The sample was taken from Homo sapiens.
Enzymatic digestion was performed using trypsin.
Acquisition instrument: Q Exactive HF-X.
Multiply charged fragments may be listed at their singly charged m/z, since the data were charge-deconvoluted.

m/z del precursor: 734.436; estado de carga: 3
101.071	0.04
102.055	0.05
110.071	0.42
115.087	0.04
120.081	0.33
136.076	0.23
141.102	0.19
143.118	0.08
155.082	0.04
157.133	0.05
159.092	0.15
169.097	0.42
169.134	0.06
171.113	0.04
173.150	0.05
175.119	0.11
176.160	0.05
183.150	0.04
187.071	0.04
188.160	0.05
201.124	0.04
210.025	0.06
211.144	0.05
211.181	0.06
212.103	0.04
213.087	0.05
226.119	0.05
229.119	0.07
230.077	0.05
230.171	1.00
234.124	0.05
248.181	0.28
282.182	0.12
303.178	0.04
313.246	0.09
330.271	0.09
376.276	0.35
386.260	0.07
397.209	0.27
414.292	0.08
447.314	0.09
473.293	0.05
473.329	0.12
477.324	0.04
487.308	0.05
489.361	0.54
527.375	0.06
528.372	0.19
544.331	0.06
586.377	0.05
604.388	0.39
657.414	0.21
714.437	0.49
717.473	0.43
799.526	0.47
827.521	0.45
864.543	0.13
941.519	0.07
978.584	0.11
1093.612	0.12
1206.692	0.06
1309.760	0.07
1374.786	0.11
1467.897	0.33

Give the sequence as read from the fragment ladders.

The precursor at m/z 734.436 with charge 3+ has a neutral mass of 2200.286 Da.

y-ion ladder, read starting at the C-terminus, from H2O plus a proton (19.018):
y2 489.361: +470.343 = a gap, perhaps K(+229.16) + L/I
y3 604.388: +115.027 = D
y4 717.473: +113.085 = L/I
y5 864.543: +147.070 = F
y6 978.584: +114.041 = N
y7 1093.612: +115.028 = D
y8 1206.692: +113.080 = L/I
y10 1374.786: +168.094 = a gap, perhaps A + P
The whole peptide (MH+) lies 826.51 above the last y ion, matching a gap, not read here

For the b series, read from the N-terminus and start from a proton (1.007):
b2 171.113: +170.106 = a gap, perhaps A + V, or G + L/I
b3 528.372: +357.259 = K(+229.16)
b4 657.414: +129.042 = E
b5 714.437: +57.023 = G
b6 827.521: +113.084 = L/I

Together the steps give [gap 170.106]K[+229.1629]EGL[gap 168.094]LDNFLD[gap 470.343], with each open stretch written as its mass. L is written for L/I.

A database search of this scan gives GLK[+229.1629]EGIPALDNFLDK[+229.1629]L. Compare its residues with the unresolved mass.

GL accounts for the 170.106 gap (calc. 170.106).
PA accounts for the 168.094 gap (calc. 168.090).
K[+229.1629]L accounts for the 470.343 gap (calc. 470.342).
The peptide's calculated mass is 2200.287 Da.

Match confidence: confident, 99%
Fragment annotation:
230.171 → cleaved tag
489.361 → y2
714.437 → b5
799.526 → a6
827.521 → b6
717.473 → y4
604.388 → y3
120.081 → imm. F
397.209 → int EGIP
657.414 → b4
528.372 → b3
864.543 → y5
1093.612 → y7
282.182 → int IPA
978.584 → y6
1374.786 → y10
143.118 → a2
1206.692 → y8
544.331 → int K[+229.1629]EG
102.055 → imm. E
586.377 → y3-H2O
171.113 → b2